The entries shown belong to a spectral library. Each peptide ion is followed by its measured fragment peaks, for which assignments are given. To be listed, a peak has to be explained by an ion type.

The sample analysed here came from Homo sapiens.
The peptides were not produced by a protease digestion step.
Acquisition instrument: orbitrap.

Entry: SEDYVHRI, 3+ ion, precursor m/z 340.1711
72.08 , 41 = immonium V
84.05 , 7 = immonium E-H2O
86.10 , 13 = immonium L/I
88.04 , 3 = immonium D
102.06 , 9 = immonium E
110.07 , 12 = immonium H
132.10 , 1 = y1
136.08 , 38 = immonium Y
189.09 , 33 = a2
199.07 , 3 = b2-H2O
217.08 , 10 = b2
227.07 , 4 = int. ED-H2O
245.08 , 6 = int. ED
251.10 , 44 = int. DY-CO
271.18 , 1 = y2-NH3
279.10 , 15 = int. DY
288.20 , 15 = y2
294.17 , 5 = int. HR
332.11 , 5 = b3
335.69 , 1 = y5-NH3 2+
344.20 , 11 = y5 2+
390.13 , 1 = int. EDY-H2O
392.71 , 1 = y6-H2O 2+
408.14 , 1 = int. EDY
408.24 , 4 = y3-NH3
425.26 , 100 = y3
466.23 , 1 = y7 2+
524.33 , 75 = y4
687.39 , 10 = y5
802.41 , 21 = y6
913.46 , 24 = y7-H2O
Estimated probability: 99%

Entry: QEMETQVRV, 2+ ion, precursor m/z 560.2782
84.04 , 15 = immonium E-H2O
101.07 , 12 = a1
102.06 , 11 = immonium E
104.05 , 50 = immonium M
118.09 , 5 = y1
203.10 , 45 = int. ET-CO
213.09 , 11 = int. ET-H2O
230.11 , 19 = a2
231.10 , 26 = int. ET
233.10 , 5 = int. EM-CO
240.10 , 23 = b2-H2O
241.08 , 12 = b2-NH3
258.11 , 12 = b2
261.09 , 20 = int. EM
274.19 , 20 = y2
371.14 , 5 = b3-H2O
372.12 , 15 = b3-NH3
373.26 , 18 = y3
389.15 , 2 = b3
422.72 , 3 = y7-H2O 2+
484.29 , 4 = y4-NH3
501.31 , 26 = y4
602.36 , 88 = y5
713.40 , 23 = y6-H2O
729.29 , 3 = b6-H2O
731.41 , 72 = y6
862.45 , 100 = y7
984.46 , 13 = b8-H2O
991.49 , 9 = y8
1002.47 , 77 = b8
Estimated probability: 99%

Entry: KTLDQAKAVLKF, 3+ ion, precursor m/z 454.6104
101.07 , 8 = immonium Q
101.11 , 6 = a1
120.08 , 100 = immonium F
166.09 , 72 = y1
213.12 , 4 = b2-NH3
277.16 , 4 = y2-NH3
294.18 , 29 = y2
315.13 , 4 = int. DQA
357.18 , 5 = int. LDQ
407.27 , 9 = y3
412.30 , 10 = int. KAVL
420.24 , 5 = b8-NH3 2+
428.75 , 6 = b8 2+
458.27 , 11 = b4
506.34 , 5 = y4
534.83 , 3 = b10 2+
569.30 , 8 = b5-NH3
577.37 , 16 = y5
598.87 , 4 = b11 2+
608.86 , 9 = y11-NH3 2+
640.34 , 7 = b6-NH3
657.36 , 14 = b6
705.47 , 7 = y6
785.46 , 8 = b7
838.47 , 3 = b8-H2O
887.54 , 7 = y8-NH3
927.57 , 13 = a9
938.54 , 3 = b9-NH3
955.56 , 14 = b9
1040.65 , 21 = a10
1068.65 , 10 = b10
1132.68 , 21 = y10
1233.72 , 37 = y11
1361.82 , 31 = parent
Estimated probability: 99%

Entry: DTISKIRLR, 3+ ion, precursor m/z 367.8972
84.08 , 5 = immonium K-NH3
86.10 , 36 = immonium L/I
88.04 , 9 = a1
112.09 , 1 = immonium R-NH3
173.13 , 1 = int. IS-CO
175.12 , 5 = y1
189.09 , 15 = a2
199.07 , 1 = b2-H2O
201.12 , 3 = int. IS
217.08 , 5 = b2
279.20 , 2 = y4 2+
312.16 , 1 = b3-H2O
329.55 , 3 = y8 3+
334.73 , 1 = y5-NH3 2+
378.25 , 5 = y6-NH3 2+
434.79 , 1 = y7-NH3 2+
540.36 , 3 = y4-NH3
685.48 , 6 = y5
755.49 , 3 = y6-NH3
772.51 , 83 = y6
867.59 , 6 = y7-H2O
885.60 , 100 = y7
968.63 , 1 = y8-H2O
986.65 , 11 = y8
1101.68 , 7 = parent
Estimated probability: 99%

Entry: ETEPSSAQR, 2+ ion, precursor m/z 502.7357
70.06 , 7 = immonium P
74.06 , 2 = immonium T
84.04 , 3 = immonium E-H2O
102.06 , 15 = a1
157.10 , 2 = int. PS-CO
167.08 , 2 = int. PS-H2O
175.12 , 5 = y1
185.09 , 8 = int. PS
203.10 , 4 = a2
209.09 , 2 = int. EP-H2O
213.09 , 11 = b2-H2O
227.10 , 1 = int. EP
231.10 , 3 = b2
303.18 , 3 = y2
342.13 , 4 = b3-H2O
374.21 , 4 = y3
461.25 , 9 = y4
548.28 , 15 = y5
627.32 , 4 = y6-H2O
628.30 , 2 = y6-NH3
645.33 , 100 = y6
756.36 , 2 = y7-H2O
774.37 , 9 = y7
Estimated probability: 99%